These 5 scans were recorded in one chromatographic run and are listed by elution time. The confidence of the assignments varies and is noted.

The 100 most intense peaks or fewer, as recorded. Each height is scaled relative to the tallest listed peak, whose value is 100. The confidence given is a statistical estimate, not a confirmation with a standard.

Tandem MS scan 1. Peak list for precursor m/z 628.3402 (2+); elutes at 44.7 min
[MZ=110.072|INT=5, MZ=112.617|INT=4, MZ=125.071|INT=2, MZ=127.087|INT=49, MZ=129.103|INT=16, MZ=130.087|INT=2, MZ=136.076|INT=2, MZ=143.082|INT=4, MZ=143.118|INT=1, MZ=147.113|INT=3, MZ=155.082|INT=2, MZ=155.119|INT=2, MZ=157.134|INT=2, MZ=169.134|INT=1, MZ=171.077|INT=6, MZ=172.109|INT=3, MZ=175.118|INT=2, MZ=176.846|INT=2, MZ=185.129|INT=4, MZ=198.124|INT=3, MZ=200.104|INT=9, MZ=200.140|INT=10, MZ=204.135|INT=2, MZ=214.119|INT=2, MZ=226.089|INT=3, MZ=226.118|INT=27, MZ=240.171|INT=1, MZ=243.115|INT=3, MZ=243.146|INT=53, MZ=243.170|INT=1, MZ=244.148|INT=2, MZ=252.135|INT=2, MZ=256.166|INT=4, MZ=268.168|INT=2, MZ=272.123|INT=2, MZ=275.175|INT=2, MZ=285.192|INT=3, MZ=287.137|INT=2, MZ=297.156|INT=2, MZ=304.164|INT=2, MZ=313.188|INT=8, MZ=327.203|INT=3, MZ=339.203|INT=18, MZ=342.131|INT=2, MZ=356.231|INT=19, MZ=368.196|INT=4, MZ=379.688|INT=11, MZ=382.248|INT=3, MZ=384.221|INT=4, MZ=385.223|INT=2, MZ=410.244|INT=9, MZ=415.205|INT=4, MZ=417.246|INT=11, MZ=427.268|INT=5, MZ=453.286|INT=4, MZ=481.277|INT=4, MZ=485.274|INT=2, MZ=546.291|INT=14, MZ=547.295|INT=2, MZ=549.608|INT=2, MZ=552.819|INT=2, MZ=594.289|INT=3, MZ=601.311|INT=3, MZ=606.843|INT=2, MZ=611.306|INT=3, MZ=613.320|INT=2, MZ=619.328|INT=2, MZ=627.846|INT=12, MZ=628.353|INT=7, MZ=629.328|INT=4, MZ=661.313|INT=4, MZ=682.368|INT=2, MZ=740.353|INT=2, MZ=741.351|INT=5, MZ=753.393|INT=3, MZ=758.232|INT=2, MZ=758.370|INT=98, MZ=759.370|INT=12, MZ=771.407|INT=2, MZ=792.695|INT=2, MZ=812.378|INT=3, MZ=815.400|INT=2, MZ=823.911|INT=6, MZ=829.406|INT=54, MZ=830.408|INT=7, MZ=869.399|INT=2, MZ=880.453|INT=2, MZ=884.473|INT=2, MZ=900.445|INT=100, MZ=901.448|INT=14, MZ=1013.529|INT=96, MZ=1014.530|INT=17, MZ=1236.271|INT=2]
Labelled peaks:
- int(AA), 143.082
- int(LA-CO), 157.134
- int(LA), 185.129
- b2-NH3, 226.118
- b2, 243.146
- b2 M+1, 244.148
- int(LAA), 256.166
- int(K(carb)L), 285.192
- y2-NH3, 287.137
- y2, 304.164
- b3-NH3, 339.203
- int(PDE), 342.131
- b3, 356.231
- y6++, 379.688
- b4-NH3, 410.244
- y7++, 415.205
- y3, 417.246
- b4, 427.268
- b5-NH3, 481.277
- y4, 546.291
- y4 M+1, 547.295
- parent-H2O++, 619.328
- y5, 661.313
- y6-H2O, 740.353
- y6-NH3, 741.351
- y6, 758.370
- y6 M+1, 759.370
- y7-NH3, 812.378
- y7, 829.406
- y7 M+1, 830.408
- y8, 900.445
- y8 M+1, 901.448
- y9, 1013.529
- y9 M+1, 1014.530
Interpretation: AK(carb)LAAPDELRE
ID confidence: high
Calculated monoisotopic mass: 1254.6568 Da
Source protein: Alpha-1,4 glucan phosphorylase (PYGM, A0A6J0UG01)

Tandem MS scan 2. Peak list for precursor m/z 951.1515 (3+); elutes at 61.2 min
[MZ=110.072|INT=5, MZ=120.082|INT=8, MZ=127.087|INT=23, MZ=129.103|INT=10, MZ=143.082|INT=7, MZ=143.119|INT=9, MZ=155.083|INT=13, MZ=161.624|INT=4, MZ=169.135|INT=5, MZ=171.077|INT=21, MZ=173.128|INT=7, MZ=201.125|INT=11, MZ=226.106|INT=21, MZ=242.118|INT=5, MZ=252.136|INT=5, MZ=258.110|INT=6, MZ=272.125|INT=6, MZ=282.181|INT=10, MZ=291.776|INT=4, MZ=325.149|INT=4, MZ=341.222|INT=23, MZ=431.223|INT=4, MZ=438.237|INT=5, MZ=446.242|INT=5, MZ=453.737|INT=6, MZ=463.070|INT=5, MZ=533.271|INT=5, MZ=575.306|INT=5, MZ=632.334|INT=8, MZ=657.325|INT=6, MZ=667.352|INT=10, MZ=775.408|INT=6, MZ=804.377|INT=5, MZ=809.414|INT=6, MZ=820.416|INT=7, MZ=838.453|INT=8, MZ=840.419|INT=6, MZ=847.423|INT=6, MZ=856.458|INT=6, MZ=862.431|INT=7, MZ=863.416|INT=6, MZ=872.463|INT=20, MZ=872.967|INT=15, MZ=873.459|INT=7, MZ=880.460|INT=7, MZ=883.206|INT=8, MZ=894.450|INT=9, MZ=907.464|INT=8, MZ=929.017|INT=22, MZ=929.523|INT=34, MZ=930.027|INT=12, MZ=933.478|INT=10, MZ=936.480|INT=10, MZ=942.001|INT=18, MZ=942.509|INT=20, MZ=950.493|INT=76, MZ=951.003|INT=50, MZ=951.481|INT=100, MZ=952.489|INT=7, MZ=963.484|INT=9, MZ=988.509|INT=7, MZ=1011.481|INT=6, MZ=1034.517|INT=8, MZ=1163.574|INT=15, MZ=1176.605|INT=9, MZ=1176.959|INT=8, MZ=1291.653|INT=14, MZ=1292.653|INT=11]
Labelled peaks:
- a2, 173.128
- b2, 201.125
- b3-H2O, 282.181
- y4, 446.242
- y5, 533.271
- y6, 632.334
- y8, 862.431
- y9, 963.484
- y10, 1034.517
- y11, 1163.574
- b13, 1291.653
- b13 M+1, 1292.653
Interpretation: ISVLASYRSGEGAPLEGEATTEVSPSSR as its M+1 isotope
ID confidence: high
Calculated monoisotopic mass: 2849.4043 Da
Source protein: Collagen alpha-1(XII) chain isoform X1 (COL12A1, A0ABM5GDJ7)

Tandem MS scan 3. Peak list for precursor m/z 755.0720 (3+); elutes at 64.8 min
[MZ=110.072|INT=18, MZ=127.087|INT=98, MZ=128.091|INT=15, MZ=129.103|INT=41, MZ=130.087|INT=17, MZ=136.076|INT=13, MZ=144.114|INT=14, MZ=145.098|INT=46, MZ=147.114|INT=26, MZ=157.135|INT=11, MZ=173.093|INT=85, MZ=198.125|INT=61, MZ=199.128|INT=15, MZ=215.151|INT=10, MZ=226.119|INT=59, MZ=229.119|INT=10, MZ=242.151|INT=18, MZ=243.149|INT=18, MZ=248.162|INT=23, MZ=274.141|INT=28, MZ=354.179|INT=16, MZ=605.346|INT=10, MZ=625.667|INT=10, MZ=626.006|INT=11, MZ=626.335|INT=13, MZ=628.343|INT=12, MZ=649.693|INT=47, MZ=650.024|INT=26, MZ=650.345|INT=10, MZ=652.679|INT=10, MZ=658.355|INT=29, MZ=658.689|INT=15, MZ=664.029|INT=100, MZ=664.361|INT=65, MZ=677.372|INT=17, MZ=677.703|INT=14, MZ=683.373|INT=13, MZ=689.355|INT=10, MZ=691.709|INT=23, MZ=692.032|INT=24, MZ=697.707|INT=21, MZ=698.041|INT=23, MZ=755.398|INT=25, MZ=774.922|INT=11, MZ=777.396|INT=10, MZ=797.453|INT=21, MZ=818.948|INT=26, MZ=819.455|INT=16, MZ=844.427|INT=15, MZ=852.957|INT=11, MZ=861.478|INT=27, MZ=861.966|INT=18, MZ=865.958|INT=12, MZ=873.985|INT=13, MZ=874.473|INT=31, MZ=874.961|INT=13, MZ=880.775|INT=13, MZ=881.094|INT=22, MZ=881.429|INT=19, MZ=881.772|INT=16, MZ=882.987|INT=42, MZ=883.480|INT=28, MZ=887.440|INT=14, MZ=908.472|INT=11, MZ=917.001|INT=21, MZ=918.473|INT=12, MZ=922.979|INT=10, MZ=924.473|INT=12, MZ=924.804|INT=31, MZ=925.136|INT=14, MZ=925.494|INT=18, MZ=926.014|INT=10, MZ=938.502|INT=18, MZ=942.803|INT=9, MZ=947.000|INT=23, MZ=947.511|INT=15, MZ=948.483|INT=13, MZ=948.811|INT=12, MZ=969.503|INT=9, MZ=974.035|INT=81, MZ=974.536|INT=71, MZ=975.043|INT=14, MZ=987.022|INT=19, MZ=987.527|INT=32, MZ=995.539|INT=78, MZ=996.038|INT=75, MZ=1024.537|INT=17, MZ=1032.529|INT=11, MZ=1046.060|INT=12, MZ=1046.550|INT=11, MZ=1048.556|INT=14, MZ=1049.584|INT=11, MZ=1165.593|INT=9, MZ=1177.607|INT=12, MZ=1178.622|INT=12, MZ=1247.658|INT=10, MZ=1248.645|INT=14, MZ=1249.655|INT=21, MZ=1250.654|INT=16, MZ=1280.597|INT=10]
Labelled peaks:
- imm H, 110.072
- y1-H2O, 129.103
- y1-NH3, 130.087
- a2, 145.098
- y1, 147.114
- b2, 173.093
- b3, 274.141
- int(PQQ), 354.179
- y9++, 605.346
- y16+++, 664.029
- y16+++ M+1, 664.361
- y17+++, 697.707
- y17+++ M+1, 698.041
- y12-NH3++, 774.922
- y13++, 818.948
- y13++ M+1, 819.455
- y14-H2O++, 873.985
- y14-NH3++, 874.473
- y14++, 882.987
- y15-NH3++, 938.502
- y15++, 947.000
- y16-NH3++, 987.022
- y16-NH3++ M+1, 987.527
- y16++, 995.539
- y16++ M+1, 996.038
- y17++, 1046.060
Interpretation: TATPQQAQEVHEK(carb)LRGWLK
ID confidence: moderate

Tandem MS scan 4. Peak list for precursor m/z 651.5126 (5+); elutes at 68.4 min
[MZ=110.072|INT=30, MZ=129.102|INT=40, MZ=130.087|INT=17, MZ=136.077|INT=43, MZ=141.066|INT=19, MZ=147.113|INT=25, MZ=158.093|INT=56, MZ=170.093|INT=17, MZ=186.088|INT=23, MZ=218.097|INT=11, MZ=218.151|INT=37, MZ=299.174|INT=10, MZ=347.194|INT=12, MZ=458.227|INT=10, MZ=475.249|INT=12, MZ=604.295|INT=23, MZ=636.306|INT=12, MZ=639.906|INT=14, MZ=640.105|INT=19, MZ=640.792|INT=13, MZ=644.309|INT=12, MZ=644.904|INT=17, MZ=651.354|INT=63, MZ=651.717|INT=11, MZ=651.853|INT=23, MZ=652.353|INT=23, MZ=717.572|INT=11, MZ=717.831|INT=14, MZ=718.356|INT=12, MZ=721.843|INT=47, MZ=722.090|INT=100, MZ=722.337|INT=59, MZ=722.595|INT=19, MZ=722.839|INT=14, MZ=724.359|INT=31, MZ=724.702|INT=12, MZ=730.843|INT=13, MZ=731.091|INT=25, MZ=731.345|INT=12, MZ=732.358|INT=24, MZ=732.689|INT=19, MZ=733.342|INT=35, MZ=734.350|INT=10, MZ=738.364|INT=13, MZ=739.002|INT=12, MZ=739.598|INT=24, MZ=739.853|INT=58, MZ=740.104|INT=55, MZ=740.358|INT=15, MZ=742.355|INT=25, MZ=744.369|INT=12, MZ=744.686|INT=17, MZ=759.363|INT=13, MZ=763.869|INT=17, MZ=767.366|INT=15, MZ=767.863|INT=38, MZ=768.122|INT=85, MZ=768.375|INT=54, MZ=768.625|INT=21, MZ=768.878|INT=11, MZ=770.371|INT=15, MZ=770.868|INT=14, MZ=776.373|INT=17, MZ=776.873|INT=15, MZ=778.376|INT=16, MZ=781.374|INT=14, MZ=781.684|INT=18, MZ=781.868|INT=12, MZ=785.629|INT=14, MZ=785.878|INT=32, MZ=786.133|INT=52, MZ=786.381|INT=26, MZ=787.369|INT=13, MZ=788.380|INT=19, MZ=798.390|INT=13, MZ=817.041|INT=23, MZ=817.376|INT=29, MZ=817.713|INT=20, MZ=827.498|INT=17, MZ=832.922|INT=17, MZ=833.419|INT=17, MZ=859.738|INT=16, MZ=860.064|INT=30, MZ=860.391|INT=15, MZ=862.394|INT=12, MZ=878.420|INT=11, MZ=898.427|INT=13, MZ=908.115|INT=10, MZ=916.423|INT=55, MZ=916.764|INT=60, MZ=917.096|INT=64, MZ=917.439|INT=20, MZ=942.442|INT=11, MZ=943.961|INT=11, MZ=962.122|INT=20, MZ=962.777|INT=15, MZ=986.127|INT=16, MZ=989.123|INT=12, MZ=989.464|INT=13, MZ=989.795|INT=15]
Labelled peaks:
- imm H, 110.072
- y1-H2O, 129.102
- y1-NH3, 130.087
- imm Y, 136.077
- y1, 147.113
- a2, 158.093
- b2, 186.088
- y2, 218.151
- b3, 299.174
- y3, 347.194
- y4-NH3, 458.227
- y4, 475.249
- y5, 604.295
- y6, 733.342
- y6 M+1, 734.350
- y12-H2O++, 767.366
- y12-NH3++, 767.863
- y12++, 776.373
- y12++ M+1, 776.873
- y20+++, 817.041
- y20+++ M+1, 817.376
- y20+++ M+2, 817.713
- y13++, 832.922
- y13++ M+1, 833.419
- y21+++, 859.738
- y7, 862.394
- y23+++, 916.423
- y23+++ M+1, 916.764
- y23+++ M+2, 917.096
- y24+++, 962.122
Interpretation: NALAHGLQSARHDCDLLREQYEEEQEAK
ID confidence: very high
Calculated monoisotopic mass: 3252.5218 Da

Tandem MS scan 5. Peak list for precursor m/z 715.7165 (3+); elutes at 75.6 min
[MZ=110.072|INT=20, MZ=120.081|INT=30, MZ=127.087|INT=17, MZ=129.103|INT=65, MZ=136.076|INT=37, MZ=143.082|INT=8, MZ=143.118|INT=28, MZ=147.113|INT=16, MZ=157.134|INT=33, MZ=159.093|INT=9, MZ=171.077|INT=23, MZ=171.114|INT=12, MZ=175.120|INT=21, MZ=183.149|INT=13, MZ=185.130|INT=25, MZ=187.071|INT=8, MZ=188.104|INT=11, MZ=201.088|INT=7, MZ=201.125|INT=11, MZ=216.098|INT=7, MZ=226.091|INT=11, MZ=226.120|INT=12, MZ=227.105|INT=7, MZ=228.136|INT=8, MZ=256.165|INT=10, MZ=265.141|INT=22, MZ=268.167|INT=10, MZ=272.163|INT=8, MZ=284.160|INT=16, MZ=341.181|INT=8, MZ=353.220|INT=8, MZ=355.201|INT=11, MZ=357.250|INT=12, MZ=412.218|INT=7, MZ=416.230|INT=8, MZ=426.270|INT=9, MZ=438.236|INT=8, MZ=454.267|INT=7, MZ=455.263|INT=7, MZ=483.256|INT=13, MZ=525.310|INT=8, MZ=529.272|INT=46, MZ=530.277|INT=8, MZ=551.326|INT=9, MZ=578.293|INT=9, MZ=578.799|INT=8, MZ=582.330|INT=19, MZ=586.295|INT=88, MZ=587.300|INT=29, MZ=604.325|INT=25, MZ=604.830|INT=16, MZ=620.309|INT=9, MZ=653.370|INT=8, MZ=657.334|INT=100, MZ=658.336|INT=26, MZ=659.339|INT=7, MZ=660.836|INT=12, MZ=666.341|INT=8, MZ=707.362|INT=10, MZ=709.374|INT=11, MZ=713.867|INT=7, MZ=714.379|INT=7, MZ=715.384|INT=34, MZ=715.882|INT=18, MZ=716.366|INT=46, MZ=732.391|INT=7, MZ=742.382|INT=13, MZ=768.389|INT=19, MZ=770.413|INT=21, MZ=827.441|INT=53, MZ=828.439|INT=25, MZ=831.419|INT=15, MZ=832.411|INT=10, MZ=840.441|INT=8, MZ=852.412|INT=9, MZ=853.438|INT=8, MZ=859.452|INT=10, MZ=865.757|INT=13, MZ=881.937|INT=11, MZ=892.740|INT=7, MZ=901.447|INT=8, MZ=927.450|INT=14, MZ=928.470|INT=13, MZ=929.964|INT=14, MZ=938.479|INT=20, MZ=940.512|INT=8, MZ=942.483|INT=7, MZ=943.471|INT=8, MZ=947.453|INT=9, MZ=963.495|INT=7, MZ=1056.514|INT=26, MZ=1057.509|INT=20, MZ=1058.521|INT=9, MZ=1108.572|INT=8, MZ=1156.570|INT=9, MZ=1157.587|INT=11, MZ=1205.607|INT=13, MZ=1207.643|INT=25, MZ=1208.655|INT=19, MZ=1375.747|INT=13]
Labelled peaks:
- int(P(ox)G-CO), 143.082
- a2, 143.118
- int(IA-CO), 157.134
- int(P(ox)G), 171.077
- b2, 171.114
- y1, 175.120
- int(IA), 185.130
- int(GE), 187.071
- int(P(ox)P(ox)), 227.105
- int(GAV), 228.136
- a3, 256.165
- y5++, 265.141
- int(GPL), 268.167
- b3, 284.160
- b4, 341.181
- int(P(ox)GIA), 355.201
- int(P(ox)GIAG), 412.218
- y4, 416.230
- a5, 426.270
- int(P(ox)GPLG), 438.236
- b5, 454.267
- int(P(ox)GIAGA), 483.256
- b6, 525.310
- y5, 529.272
- y5 M+1, 530.277
- b7, 582.330
- y6, 586.295
- y6 M+1, 587.300
- y13++, 604.325
- y13++ M+1, 604.830
- b8, 653.370
- y7, 657.334
- y7 M+1, 658.336
- y7 M+2, 659.339
- y8, 770.413
- y9, 827.441
- y9 M+1, 828.439
- b11, 938.479
- y10, 940.512
- b13, 1108.572
- b14, 1205.607
- y13, 1207.643
- y13 M+1, 1208.655
- b16, 1375.747
Interpretation: GLP(ox)GIAGAVGEP(ox)GPLGIAGP(ox)P(ox)GAR
ID confidence: moderate

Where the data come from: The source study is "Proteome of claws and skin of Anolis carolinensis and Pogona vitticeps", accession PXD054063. Species in the dataset: Anolis carolinensis and Pogona vitticeps. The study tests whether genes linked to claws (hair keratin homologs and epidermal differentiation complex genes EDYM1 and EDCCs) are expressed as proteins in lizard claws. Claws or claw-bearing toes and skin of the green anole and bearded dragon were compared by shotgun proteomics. The sample: material: back skin. Digestion enzyme: trypsin. Spectra were recorded on Orbitrap Exploris 480 using HCD fragmentation.